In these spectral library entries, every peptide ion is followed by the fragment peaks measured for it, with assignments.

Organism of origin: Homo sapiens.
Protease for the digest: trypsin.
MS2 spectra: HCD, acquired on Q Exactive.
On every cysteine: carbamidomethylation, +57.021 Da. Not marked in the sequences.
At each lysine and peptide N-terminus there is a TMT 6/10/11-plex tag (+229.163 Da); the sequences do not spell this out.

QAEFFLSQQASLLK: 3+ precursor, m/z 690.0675
• 101.071  228 <imm. Q>
• 102.055  36 <imm. E>
• 105.066  66
• 110.071  55
• 120.081  999 <imm. F>
• 136.075  67
• 146.092  44
• 172.107  30 <int QA-CO>
• 173.128  65 <int LS-CO>
• 175.119  30
• 176.159  34
• 177.102  34
• 181.060  36
• 183.112  36 <int LS-H2O>
• 198.087  35 <int SQ-H2O>
• 200.102  52 <int QA>
• 201.123  96 <int LS>
• 212.102  41
• 216.097  186 <int SQ>
• 230.169  329 <tag ion>
• 231.060  34
• 239.113  56
• 240.097  98
• 248.179  99
• 257.124  60 <int QQ>
• 269.123  38
• 309.118  29
• 327.129  65
• 330.233  30 <a1>
• 343.254  33
• 344.156  52 <int SQQ>
• 358.228  137 <b1>
• 376.275  690 <y1>
• 388.097  50
• 399.229  30
• 414.292  88
• 426.724  37
• 429.265  97 <b2>
• 489.359  661 <y2>
• 527.376  109
• 530.313  53 <a3>
• 536.305  45
• 558.307  467 <b3>
• 602.442  188 <y3>
• 604.336  39
• 628.352  36
• 656.418  93
• 677.380  90 <a4>
• 705.375  822 <b4>
• 728.410  34
• 742.502  33 <y5-H2O>
• 760.511  267 <y5>
• 784.477  30
• 824.448  163 <a5>
• 841.496  61
• 852.444  857 <b5>
• 871.545  57 <y6-NH3>
• 888.572  60 <y6>
• 937.531  57 <a6>
• 965.527  250 <b6>
• 1034.549  76 <b7-H2O>
• 1052.557  103 <b7>
• 1069.584  33
• 1180.613  33 <b8>
Conf.: confident

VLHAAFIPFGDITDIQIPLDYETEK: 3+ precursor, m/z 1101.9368
• 101.071  44 <imm. Q>
• 109.067  49
• 120.081  60 <imm. F>
• 135.960  41
• 183.149  153 <int IP-CO>
• 201.123  66 <int DI-CO>
• 211.144  77 <int IP>
• 214.154  45 <int IQ-CO>
• 217.082  38 <int TD>
• 217.133  130 <int PF-CO>
• 229.117  46 <int DI>
• 230.169  282 <tag ion>
• 242.149  92 <int IQ>
• 245.128  101 <int PF>
• 290.194  93 <b3²⁺>
• 302.149  98 <int PFG>
• 320.123  42 <int FGD>
• 325.713  159 <b4²⁺>
• 326.170  212 <int PLD>
• 329.238  104 <b1>
• 330.165  55 <int DIT>
• 361.231  448 <b5²⁺>
• 376.275  302 <y1>
• 417.176  633 <int PFGD>
• 420.767  167
• 434.765  508 <b6²⁺>
• 442.321  207 <b2>
• 477.310  108
• 489.233  41 <int PLDY>
• 491.306  156 <b7²⁺>
• 502.264  100
• 505.317  170 <y2>
• 530.259  158 <int PFGDI>
• 540.291  47
• 551.386  59 <a3>
• 579.380  250 <b3>
• 606.365  360 <y3>
• 612.320  58 <y8²⁺>
• 613.296  60
• 618.275  46 <int PLDYE>
• 631.309  47 <int PFGDIT>
• 650.418  299 <b4>
• 699.391  237 <b11²⁺>
• 721.454  470 <b5>
• 728.323  111
• 735.407  173 <y4>
• 746.333  388
• 755.933  65 <b12²⁺>
• 840.527  155 <a6>
• 854.964  39 <b14-H2O²⁺>
• 859.417  71
• 863.969  158 <b14²⁺>
• 867.522  39
• 868.522  890 <b6>
• 898.470  318 <y5>
• 953.611  133 <a7>
• 981.606  999 <b7>
• 987.477  50
• 1013.496  203 <y6>
• 1126.581  55 <y7>
• 1205.622  56 <y8-H2O>
• 1223.633  919 <y8>
• 1336.716  94 <y9>
• 1397.776  70 <b11>
Conf.: confident